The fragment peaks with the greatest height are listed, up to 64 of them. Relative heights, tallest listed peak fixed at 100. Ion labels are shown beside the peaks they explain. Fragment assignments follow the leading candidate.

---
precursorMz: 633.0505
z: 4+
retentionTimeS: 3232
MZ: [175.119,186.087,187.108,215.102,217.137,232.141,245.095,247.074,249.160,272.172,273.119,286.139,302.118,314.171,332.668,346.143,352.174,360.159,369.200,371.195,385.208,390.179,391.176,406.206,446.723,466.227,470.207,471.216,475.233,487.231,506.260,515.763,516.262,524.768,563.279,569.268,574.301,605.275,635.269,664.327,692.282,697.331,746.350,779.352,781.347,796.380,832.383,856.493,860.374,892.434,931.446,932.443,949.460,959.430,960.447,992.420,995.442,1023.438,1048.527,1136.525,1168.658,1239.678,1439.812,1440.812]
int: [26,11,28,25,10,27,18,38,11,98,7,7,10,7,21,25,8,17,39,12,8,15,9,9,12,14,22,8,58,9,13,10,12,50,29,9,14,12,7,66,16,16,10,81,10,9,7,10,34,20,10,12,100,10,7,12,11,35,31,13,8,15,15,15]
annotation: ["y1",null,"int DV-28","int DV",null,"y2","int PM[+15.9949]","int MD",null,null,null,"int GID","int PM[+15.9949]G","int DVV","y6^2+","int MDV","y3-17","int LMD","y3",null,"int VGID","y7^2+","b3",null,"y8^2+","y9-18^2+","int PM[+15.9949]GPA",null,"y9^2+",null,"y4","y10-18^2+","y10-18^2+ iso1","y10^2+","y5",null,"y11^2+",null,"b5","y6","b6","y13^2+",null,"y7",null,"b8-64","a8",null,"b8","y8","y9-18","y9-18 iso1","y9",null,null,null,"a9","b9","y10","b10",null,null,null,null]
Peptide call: FGWPM[+15.9949]GPAYLMDVVGIDTGHHGR
Probability correct: 99%
Could also be: none in contention
PTMs: oxidation on M5
Error: -0.0 ppm
Share of listed intensity explained: 77%
Bond coverage: 17 of 22
Measured neutral mass: 2528.173 Da
Residues whose order the peaks leave open: F1-W3, P4-M5, P7-A8, M11-D12

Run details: Proteolytic enzyme: trypsin. Tandem mass spectra were obtained on Q Exactive.